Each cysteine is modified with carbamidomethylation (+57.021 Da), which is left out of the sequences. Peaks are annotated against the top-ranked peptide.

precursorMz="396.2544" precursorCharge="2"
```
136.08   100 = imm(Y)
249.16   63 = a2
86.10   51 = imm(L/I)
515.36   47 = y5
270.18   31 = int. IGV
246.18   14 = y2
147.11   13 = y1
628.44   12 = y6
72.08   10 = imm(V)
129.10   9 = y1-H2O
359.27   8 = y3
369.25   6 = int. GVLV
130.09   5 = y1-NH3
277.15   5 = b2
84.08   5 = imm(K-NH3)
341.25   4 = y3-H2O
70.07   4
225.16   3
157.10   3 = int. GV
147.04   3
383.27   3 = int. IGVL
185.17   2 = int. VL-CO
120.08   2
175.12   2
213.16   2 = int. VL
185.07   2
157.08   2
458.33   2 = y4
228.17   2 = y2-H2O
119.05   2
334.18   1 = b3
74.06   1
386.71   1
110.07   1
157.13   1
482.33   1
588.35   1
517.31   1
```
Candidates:
  YIGVLVK, probability 0.99
Modified residues: none | Error: -1.3 ppm | Matched intensity: 94% | Bond coverage: 6 of 6 | Order taken from the database: none

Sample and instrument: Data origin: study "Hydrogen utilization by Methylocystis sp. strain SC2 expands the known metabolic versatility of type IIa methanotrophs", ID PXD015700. The biological source of the sample is Methylocystis hydrogenophila. The sample: strain: SC2; material: cells. The protease here was trypsin. MS instrument: Q Exactive.